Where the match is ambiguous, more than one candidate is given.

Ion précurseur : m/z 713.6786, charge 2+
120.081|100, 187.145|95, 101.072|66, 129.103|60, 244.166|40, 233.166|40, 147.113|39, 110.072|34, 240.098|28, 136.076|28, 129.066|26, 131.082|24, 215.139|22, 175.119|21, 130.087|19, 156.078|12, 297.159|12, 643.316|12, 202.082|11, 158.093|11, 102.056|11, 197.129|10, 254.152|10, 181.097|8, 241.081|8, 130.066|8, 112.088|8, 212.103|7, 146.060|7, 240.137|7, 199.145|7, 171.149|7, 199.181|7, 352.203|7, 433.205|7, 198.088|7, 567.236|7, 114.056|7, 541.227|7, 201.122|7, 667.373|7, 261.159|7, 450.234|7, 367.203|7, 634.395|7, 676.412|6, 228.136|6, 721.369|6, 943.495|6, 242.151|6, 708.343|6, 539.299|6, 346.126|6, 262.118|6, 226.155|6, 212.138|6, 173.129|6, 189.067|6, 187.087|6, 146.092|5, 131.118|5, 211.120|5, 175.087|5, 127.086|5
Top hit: unidentified
Observed mass: 1425.343 Da

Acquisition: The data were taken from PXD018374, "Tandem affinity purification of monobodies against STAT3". Sample: Homo sapiens. Tandem mass spectra were obtained on Q Exactive.